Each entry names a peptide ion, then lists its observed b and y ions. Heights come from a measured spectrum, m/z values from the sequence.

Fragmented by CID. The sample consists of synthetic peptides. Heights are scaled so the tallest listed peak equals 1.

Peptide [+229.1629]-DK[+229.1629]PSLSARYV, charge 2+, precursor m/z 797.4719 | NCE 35
345.197, 0.120 [b1]
500.316, 0.020 [b5^2]
508.288, 0.020 [y4]
543.832, 0.040 [b6^2]
579.350, 0.040 [b7^2]
595.320, 0.030 [y5]
625.377, 1.000 [y9^2]
657.401, 0.300 [b8^2]
702.455, 0.100 [b2]
708.404, 0.040 [y6]
738.932, 0.090 [b9^2]
886.540, 0.010 [b4]
892.489, 0.170 [y8]
999.624, 0.020 [b5]
1086.656, 0.010 [b6]
1157.693, 0.020 [b7]
1249.747, 0.160 [y9]

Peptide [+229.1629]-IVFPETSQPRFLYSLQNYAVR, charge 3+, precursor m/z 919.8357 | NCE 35
343.254, 0.180 [b1]
345.224, 0.010 [y3]
442.323, 0.210 [b2]
508.288, 0.020 [y4]
589.391, 0.270 [b3]
622.331, 0.020 [y5]
686.444, 0.010 [b4]
692.893, 0.040 [b10^2]
750.389, 0.050 [y6]
766.427, 0.030 [b11^2]
813.941, 0.130 [y13^2]
815.486, 0.250 [b5]
822.969, 0.050 [b12^2]
863.473, 0.050 [y7]
877.970, 0.040 [y14^2]
904.501, 0.070 [b13^2]
948.017, 0.080 [b14^2]
950.505, 0.100 [y8]
972.010, 0.550 [y16^2]
1003.566, 0.030 [b7]
1004.559, 0.100 [b15^2]
1036.532, 0.030 [y17^2]
1068.588, 0.100 [b16^2]
1085.058, 0.530 [y18^2]
1113.569, 0.130 [y9]
1125.610, 0.140 [b17^2]
1131.625, 0.090 [b8]
1158.592, 0.460 [y19^2]
1207.141, 0.030 [b18^2]
1208.126, 1.000 [y20^2]
1226.653, 0.050 [y10]
1228.677, 0.030 [b9]
1242.660, 0.160 [b19^2]
1292.194, 0.200 [b20^2]
1373.721, 0.070 [y11]

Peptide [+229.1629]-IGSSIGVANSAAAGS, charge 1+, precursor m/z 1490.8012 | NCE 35
487.308, 0.070 [b3]
574.340, 0.220 [b4]
687.424, 0.310 [b5]
744.445, 0.520 [b6]
804.385, 0.010 [y10]
843.514, 0.660 [b7]
914.551, 0.420 [b8]
917.469, 0.010 [y11]
1028.594, 0.490 [b9]
1115.626, 0.400 [b10]
1148.554, 0.020 [y14]
1186.663, 0.650 [b11]
1257.700, 1.000 [b12]
1328.737, 0.890 [b13]
1385.759, 0.380 [b14]

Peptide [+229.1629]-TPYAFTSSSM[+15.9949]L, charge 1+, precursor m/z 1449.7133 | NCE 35
540.233, 0.020 [y5]
591.334, 0.240 [b3]
641.281, 0.040 [y6]
662.371, 0.480 [b4]
788.349, 0.080 [y7]
809.440, 0.680 [b5]
859.387, 0.040 [y8]
910.487, 0.660 [b6]
997.519, 0.460 [b7]
1022.450, 0.020 [y9]
1084.551, 0.610 [b8]
1119.503, 1.000 [y10]
1171.583, 0.760 [b9]
1318.619, 0.760 [b10]

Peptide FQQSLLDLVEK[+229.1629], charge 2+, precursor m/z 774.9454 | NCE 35
276.134, 0.040 [b2]
376.276, 1.000 [y1]
404.193, 0.040 [b3]
491.225, 0.040 [b4]
505.318, 0.730 [y2]
529.837, 0.040 [y7^2]
573.353, 0.050 [y8^2]
604.387, 0.490 [y3]
637.382, 0.100 [y9^2]
701.411, 0.050 [y10^2]
717.393, 0.310 [b6]
832.420, 0.400 [b7]
945.582, 0.510 [y6]
1044.572, 0.320 [b9]
1058.666, 0.070 [y7]
1145.698, 0.090 [y8]
1173.615, 0.140 [b10]
1273.756, 0.060 [y9]

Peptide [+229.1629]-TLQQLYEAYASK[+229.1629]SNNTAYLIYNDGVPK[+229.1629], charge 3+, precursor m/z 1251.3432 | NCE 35
376.276, 0.050 [y1]
444.302, 0.030 [b2]
473.328, 0.480 [y2]
567.821, 0.020 [y8^2]
572.361, 0.060 [b3]
629.418, 0.230 [y4]
700.419, 0.070 [b4]
744.445, 0.040 [y5]
813.503, 0.100 [b5]
848.959, 0.010 [y13^2]
858.488, 0.070 [y6]
905.980, 0.040 [y14^2]
928.022, 0.070 [b12^2]
949.497, 0.050 [y15^2]
971.538, 0.060 [b13^2]
976.567, 0.070 [b6]
1021.552, 0.190 [y7]
1028.559, 0.060 [b14^2]
1085.581, 0.110 [b15^2]
1105.609, 0.160 [b7]
1128.125, 0.090 [y16^2]
1134.636, 0.110 [y8]
1136.105, 0.140 [b16^2]
1171.641, 0.370 [y17^2]
1176.646, 0.130 [b8]
1207.160, 0.140 [y18^2]
1253.155, 0.130 [b18^2]
1288.692, 0.050 [y19^2]
1309.697, 0.450 [b19^2]
1324.210, 0.090 [y20^2]
1339.710, 0.100 [b9]
1366.239, 0.660 [b20^2]
1388.732, 0.090 [y21^2]
1410.747, 0.160 [b10]
1447.771, 0.200 [b21^2]
1470.263, 0.120 [y22^2]
1481.820, 0.060 [y11]
1497.779, 0.030 [b11]
1504.792, 0.090 [b22^2]
1526.805, 0.060 [y23^2]
1562.306, 1.000 [b23^2]
1582.868, 0.070 [y12]
1590.834, 0.240 [y24^2]
1640.351, 0.450 [b25^2]
1654.864, 0.040 [y25^2]
1688.877, 0.030 [b26^2]
1696.911, 0.030 [y13]
1711.406, 0.020 [y26^2]
1810.954, 0.020 [y14]
1855.037, 0.030 [b12]
1897.986, 0.050 [y15]
1942.069, 0.020 [b13]

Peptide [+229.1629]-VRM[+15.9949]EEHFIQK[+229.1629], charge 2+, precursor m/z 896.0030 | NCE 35
329.239, 0.067 [b1]
376.276, 0.567 [y1]
485.340, 0.267 [b2]
504.334, 0.700 [y2]
587.797, 0.033 [b7^2]
617.418, 0.500 [y3]
632.375, 0.033 [b3]
653.837, 0.067 [y8^2]
708.369, 0.133 [b9^2]
731.887, 0.100 [y9^2]
761.418, 0.500 [b4]
764.487, 0.567 [y4]
890.460, 0.200 [b5]
901.546, 1.000 [y5]
1027.519, 0.333 [b6]
1030.588, 0.700 [y6]
1159.631, 0.100 [y7]
1174.588, 0.200 [b7]
1287.672, 0.700 [b8]
1306.666, 0.233 [y8]
1415.730, 0.567 [b9]

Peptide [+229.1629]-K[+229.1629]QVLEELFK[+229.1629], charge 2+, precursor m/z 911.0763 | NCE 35
376.276, 0.660 [y1]
464.323, 0.040 [b4^2]
523.344, 0.730 [y2]
528.845, 0.130 [b5^2]
587.428, 0.730 [b1]
593.366, 0.490 [b6^2]
636.428, 0.950 [y3]
649.908, 0.370 [b7^2]
715.487, 0.610 [b2]
765.471, 0.770 [y4]
814.555, 0.630 [b3]
894.513, 0.450 [y5]
927.639, 0.410 [b4]
1007.597, 0.640 [y6]
1056.682, 0.870 [b5]
1106.666, 0.380 [y7]
1185.724, 1.000 [b6]
1234.724, 0.610 [y8]
1298.808, 0.740 [b7]
1445.877, 0.720 [b8]

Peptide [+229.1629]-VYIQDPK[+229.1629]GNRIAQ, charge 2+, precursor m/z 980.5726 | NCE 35
329.239, 0.030 [b1]
492.302, 0.060 [b2]
556.841, 0.140 [y8^2]
605.386, 0.060 [b3]
658.363, 0.020 [y6]
733.445, 0.050 [b4]
734.925, 0.020 [y11^2]
815.477, 0.040 [b10^2]
816.457, 0.030 [y12^2]
848.472, 0.980 [b5]
872.020, 0.030 [b11^2]
907.538, 0.100 [b12^2]
1112.674, 1.000 [y8]
1227.701, 0.030 [y9]
1302.782, 0.010 [b7]
1355.759, 0.020 [y10]
1468.843, 0.020 [y11]
1631.907, 0.040 [y12]

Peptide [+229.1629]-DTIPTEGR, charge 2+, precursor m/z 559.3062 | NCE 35
175.119, 0.070 [y1]
231.619, 0.010 [y4^2]
232.140, 0.910 [y2]
345.197, 0.400 [b1]
361.183, 0.030 [y3]
446.245, 0.680 [b2]
462.231, 0.030 [y4]
656.382, 0.030 [b4]
672.367, 0.150 [y6]
757.429, 0.190 [b5]
773.415, 0.520 [y7]
886.472, 1.000 [b6]
943.493, 0.140 [b7]

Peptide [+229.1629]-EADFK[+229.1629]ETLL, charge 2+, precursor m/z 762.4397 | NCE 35
359.213, 0.140 [b1]
430.250, 0.100 [b2]
525.305, 0.190 [b5^2]
545.277, 1.000 [b3]
547.818, 0.140 [y7^2]
589.827, 0.480 [b6^2]
640.350, 0.770 [b7^2]
692.345, 0.050 [b4]
696.892, 0.970 [b8^2]
832.534, 0.090 [y5]
979.603, 0.940 [y6]
1049.603, 0.020 [b5]
1094.630, 0.120 [y7]
1165.667, 0.220 [y8]
1178.646, 0.010 [b6]